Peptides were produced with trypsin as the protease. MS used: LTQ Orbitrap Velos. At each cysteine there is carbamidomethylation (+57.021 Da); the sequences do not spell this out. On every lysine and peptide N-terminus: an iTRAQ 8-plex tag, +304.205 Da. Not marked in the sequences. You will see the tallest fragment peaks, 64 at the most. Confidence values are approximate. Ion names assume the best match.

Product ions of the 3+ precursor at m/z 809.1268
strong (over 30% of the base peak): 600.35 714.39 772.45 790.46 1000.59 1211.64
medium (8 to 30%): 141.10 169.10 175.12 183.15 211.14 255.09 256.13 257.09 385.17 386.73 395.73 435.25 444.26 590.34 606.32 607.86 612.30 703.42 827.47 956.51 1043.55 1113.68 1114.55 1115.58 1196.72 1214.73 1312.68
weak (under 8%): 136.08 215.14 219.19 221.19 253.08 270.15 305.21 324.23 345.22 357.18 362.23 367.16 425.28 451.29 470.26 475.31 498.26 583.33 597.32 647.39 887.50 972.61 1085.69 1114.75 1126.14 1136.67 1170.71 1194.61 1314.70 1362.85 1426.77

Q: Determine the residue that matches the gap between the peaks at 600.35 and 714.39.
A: Subtraction gives 114.04, which matches the residue mass of asparagine (N) (114.04).

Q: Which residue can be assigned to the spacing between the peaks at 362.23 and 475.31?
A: The match is leucine or isoleucine (L/I): gap 113.08, residue mass 113.08.

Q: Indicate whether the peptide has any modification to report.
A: None to report.

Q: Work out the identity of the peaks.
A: 141.10 = int. PA-CO, 169.10 = int. PA, 175.12 = y1, 183.15 = int. PL-CO, 211.14 = int. PL, 215.14 = int. LT, 256.13 = int. PAS, 305.21 = whole tag, 324.23 = int. PLL, 345.22 = y3, 357.18 = int. ELN, 362.23 = b1, 385.17 = int. PASE, 425.28 = int. PLLT, 475.31 = b2, 583.33 = y6-NH3, 590.34 = b3, 597.32 = y12-H2O²⁺, 600.35 = y6, 606.32 = y12²⁺, 612.30 = int. PASELN, 703.42 = b4, 714.39 = y7, 772.45 = b5-H2O, 790.46 = b5, 827.47 = y8, 956.51 = y9, 1000.59 = b7, 1043.55 = y10, 1085.69 = a8, 1113.68 = b8, 1194.61 = y12-NH3, 1196.72 = b9-H2O, 1211.64 = y12, 1214.73 = b9, 1312.68 = y13

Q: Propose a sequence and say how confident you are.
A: GLDLSPLLTPASELNPSAGIR
Certainty: very strong

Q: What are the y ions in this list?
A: y1, y3, y6, y7, y8, y9, y10, y12 and y13.

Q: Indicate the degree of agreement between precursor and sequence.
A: Taking 809.1250 as the calculated m/z, the error equals +2.3 ppm.